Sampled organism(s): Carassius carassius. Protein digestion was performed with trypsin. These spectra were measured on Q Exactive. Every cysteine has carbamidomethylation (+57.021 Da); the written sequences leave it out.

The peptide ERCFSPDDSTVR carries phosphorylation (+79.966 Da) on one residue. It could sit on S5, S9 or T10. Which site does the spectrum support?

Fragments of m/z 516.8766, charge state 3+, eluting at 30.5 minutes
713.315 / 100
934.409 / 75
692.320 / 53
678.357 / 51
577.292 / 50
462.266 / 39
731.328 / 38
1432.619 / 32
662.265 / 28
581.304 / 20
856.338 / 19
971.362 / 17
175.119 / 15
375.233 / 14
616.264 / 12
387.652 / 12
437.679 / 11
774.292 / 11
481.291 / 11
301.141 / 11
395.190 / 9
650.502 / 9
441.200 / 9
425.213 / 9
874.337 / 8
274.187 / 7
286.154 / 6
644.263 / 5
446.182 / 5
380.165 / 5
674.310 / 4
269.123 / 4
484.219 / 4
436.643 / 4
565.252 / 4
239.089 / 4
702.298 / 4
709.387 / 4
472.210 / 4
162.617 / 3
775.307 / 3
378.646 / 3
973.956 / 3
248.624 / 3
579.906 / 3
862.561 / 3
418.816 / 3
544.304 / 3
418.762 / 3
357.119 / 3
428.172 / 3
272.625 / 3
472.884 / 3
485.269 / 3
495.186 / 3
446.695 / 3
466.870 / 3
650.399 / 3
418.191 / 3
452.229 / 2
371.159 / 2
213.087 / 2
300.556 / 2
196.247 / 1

It sits on S5: ERCFS[Phospho]PDDSTVR. The evidence from y4 at 462.266, y5 at 577.292 and y6 at 692.320 fits S5 and not S9. With the modification on S5 there is a fit to y4 at 462.266, y5 at 577.292 and y6 at 692.320; with it on T10 there is not.

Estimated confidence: very strong
Ions assigned: y6 = 692.320, y5 = 577.292, y4 = 462.266, b5-H3PO4 = 662.265, y1 = 175.119, y3 = 375.233, b7-H3PO4++ = 437.679, y7++ = 395.190, y2 = 274.187, b2 = 286.154, b3 = 446.182, b6-H3PO4++ = 380.165, y6-H2O = 674.310, b2-NH3 = 269.123, precursor-H3PO4+++ = 484.219, b3-H2O = 428.172, a3 = 418.191